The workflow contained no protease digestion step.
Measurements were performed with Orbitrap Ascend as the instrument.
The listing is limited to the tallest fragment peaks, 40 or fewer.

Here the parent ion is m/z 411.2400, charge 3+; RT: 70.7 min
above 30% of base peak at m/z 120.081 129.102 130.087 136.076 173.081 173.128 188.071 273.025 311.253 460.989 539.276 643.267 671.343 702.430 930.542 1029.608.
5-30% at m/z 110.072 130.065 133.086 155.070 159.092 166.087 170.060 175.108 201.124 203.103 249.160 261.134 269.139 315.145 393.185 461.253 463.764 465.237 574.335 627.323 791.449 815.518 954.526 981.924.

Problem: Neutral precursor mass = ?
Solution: A neutral mass of 1230.698 Da follows from (m/z − 1.00728) × 3.

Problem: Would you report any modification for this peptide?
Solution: No, none to report.

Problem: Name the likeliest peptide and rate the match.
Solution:
1. TTVDIKLKQW, confident

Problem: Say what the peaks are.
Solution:
159.092 immonium W
175.108 a(2)
203.103 b(2)
315.145 y(2)-H2O
461.253 y(3)
574.335 y(4)
702.430 y(5)
815.518 y(6)
930.542 y(7)
1029.608 y(8)

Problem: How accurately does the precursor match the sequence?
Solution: Error in ppm: +0.8 (calculated m/z 411.2397).

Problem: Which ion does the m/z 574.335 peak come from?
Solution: The annotation at m/z 574.335 is y(4), which stands for the last 4 residues (LKQW), charge 1+.

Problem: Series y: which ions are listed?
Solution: y3, y4, y5, y6, y7 and y8.

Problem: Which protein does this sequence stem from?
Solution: Dynamin-like GTPase OPA1, mitochondrial (OPA1, O60313), residues 651 to 660.